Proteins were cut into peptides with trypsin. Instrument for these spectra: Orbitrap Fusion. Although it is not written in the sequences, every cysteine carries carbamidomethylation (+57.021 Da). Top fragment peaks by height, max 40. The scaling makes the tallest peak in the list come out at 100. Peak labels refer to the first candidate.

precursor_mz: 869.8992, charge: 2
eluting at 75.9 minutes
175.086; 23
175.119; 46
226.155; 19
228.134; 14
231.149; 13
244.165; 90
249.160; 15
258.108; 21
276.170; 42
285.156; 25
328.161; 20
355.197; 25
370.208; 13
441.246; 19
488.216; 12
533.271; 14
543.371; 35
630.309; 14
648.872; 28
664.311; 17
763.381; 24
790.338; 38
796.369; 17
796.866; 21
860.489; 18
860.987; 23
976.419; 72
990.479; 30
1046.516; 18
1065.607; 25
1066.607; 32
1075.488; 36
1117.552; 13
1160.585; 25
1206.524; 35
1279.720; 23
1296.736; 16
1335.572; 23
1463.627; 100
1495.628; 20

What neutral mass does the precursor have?
Neutral mass: 1737.784 Da; formula: (m/z − 1.00728) × 2.

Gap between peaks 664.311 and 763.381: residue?
Gap 99.070: valine (V), residue mass 99.068.

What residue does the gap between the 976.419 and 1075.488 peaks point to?
Gap of 99.069 observed, consistent with residue mass 99.068 for valine (V).

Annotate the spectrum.
y2 244.165, y5 630.309, y6 790.338, y7 976.419, y8 1075.488, y9 1206.524, y10 1335.572, y12 1463.627, y13(2+) 796.369, b2 276.170, b5 533.271, b6 664.311, b7 763.381, b12 1495.628, y2-H2O 226.155, y3-H2O 355.197, int. QE 258.108, y13(2+) isotope 796.866

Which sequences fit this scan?
FKGAEMVWCQEEPK
How sure: 0.99
Another precursor seems to contribute: AAINAPIQGTAADVIRR, charge 2, m/z 868.99; its peaks: y1 175.119, b4 370.208, b5 441.246, y4 543.371, y12 1296.736